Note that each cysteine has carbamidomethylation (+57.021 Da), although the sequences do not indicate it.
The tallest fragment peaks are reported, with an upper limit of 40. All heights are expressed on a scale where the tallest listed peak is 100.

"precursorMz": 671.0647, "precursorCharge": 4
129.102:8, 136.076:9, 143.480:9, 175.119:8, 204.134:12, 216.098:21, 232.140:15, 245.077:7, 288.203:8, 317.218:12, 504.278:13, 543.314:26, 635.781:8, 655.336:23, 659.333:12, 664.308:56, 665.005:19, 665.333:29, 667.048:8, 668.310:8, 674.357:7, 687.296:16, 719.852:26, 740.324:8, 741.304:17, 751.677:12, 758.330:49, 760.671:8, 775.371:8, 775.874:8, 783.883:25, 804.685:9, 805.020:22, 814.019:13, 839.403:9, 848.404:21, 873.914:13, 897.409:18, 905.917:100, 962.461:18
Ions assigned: [(905.917, "y15++"), (758.330, "b7+"), (719.852, "y12++"), (543.314, "y5+"), (783.883, "y13++"), (655.336, "y11++"), (848.404, "y14++"), (216.098, "b2+"), (962.461, "y16++"), (897.409, "y15-NH3++"), (741.304, "b7-NH3+"), (687.296, "b6+"), (873.914, "y15-CH4SO++"), (204.134, "y2+"), (317.218, "y3+"), (136.076, "immonium Y"), (839.403, "y14-H2O++"), (740.324, "b7-H2O+"), (775.874, "y13-NH3++ M+1"), (129.102, "y1-H2O+"), (775.371, "y13-NH3++"), (245.077, "int(DE)")]
Top candidate: SQLDENAIDEQESYRNM[Oxidation]VPEIGK
P(correct): 99%
Mods: oxidation on M17; Chemical formula: C111H177N31O44S; Calculated mass: 2680.2286 Da; Error: +0.4 ppm; Explained intensity: 63%; Bonds covered: 11 of 22; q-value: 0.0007; Source protein: Condensin complex subunit dpy-26 (dpy-26, G5EGE9)

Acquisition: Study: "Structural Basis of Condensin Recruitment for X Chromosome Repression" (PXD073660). This one is from Caenorhabditis elegans. Sample conditions: treatment: BS3 cross-linking; dose: 0.5 mM BS3; extract: in-gel trypsin digest of cross-linked bands. The digest was prepared with trypsin. Mass spectrometer: Orbitrap Ascend.